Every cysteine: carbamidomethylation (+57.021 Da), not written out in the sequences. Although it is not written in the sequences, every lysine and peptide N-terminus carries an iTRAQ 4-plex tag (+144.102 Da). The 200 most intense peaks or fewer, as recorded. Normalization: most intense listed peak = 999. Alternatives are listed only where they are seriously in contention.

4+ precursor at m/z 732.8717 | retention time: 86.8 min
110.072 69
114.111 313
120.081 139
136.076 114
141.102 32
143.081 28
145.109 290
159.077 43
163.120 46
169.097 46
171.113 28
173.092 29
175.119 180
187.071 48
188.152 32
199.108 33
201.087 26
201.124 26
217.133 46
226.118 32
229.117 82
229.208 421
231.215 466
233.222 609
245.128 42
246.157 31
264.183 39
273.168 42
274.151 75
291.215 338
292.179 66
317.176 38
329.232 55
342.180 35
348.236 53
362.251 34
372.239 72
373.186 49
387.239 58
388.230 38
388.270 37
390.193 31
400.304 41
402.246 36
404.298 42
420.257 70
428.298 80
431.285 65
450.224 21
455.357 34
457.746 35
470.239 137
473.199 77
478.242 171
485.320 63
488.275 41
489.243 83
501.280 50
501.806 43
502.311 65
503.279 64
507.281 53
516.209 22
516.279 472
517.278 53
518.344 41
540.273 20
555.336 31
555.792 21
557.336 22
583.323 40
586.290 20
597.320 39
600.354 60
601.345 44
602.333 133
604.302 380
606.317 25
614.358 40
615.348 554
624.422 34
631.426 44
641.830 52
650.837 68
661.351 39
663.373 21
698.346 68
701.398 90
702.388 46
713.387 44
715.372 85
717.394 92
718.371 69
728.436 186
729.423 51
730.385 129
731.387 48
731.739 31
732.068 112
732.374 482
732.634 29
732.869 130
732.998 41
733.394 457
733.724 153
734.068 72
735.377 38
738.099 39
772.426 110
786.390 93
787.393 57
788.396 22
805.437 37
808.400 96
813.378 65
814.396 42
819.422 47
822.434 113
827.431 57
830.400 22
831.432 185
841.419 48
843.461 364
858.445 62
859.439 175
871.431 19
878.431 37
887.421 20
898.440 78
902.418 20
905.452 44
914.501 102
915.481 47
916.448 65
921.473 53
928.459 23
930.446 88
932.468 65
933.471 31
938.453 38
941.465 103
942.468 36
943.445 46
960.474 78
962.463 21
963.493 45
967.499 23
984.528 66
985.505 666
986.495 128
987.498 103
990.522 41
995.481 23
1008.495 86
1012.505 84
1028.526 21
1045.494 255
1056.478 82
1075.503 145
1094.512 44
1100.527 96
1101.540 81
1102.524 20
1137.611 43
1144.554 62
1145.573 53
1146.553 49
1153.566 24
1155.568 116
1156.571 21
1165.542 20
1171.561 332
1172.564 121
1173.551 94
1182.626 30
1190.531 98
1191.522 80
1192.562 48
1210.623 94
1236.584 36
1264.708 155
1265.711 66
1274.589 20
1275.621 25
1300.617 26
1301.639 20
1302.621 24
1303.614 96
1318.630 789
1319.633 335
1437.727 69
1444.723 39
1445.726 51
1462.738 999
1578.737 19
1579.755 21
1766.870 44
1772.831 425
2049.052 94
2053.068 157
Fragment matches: reporter ion 114.111, imm F 120.081, cleaved tag 145.109, y1 175.119, a1 246.157, b1 274.151, int PPF 342.180, int PFQ 373.186, b2 387.239, y3 388.230, int PPFQ 470.239, b3 516.279, b3 13C 517.278, int PPFQI 583.323, y5-H2O 586.290, y5 604.302, b4 615.348, int PPFQID 698.346, y6 717.394, b5 728.436, prec⁴⁺ 732.869, y7-NH3 814.396, y7 831.432, y8-NH3 943.445, y8 960.474, y18²⁺ 1008.495, y9 1075.503, y10 1190.531, y11 1303.614, y13 1578.737, y15 1772.831
Suggested sequence: EIEVLNAAATPPFQIDDENISENVR - very strong
Molecular formula: C124[13C]3H202N33[15N]O45 | Error: -2.0 ppm | Backbone bonds with an ion: 17 of 24 | Organism: Neisseria gonorrhoeae | Precursor neutral mass: 2927.458 Da

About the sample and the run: Organism of origin: Neisseria gonorrhoeae. The proteins were cleaved with trypsin. Acquisition was done on Q Exactive.